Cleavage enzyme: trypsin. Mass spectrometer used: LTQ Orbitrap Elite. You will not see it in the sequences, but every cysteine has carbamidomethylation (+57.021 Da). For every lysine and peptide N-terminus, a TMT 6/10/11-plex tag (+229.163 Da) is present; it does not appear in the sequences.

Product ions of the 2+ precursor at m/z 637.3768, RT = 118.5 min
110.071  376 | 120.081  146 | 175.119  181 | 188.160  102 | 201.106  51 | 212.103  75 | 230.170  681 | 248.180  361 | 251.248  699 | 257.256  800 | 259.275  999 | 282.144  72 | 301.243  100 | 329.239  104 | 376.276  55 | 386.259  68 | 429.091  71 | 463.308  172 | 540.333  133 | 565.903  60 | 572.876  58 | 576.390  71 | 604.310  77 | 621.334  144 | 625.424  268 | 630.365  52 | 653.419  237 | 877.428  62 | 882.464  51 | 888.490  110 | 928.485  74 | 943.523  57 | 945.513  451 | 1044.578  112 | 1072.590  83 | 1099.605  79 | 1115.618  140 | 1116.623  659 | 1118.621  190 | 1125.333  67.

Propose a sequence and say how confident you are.
- VGPGLPTTFR: confident, 99%

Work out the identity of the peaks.
175.119  y1
621.334  y5
888.490  y8
945.513  y9
329.239  b1
386.259  b2
540.333  b4
653.419  b5
604.310  y5-NH3
928.485  y9-NH3
301.243  a1
625.424  a5
212.103  int. GPG
120.081  imm(F)
230.170  intact tag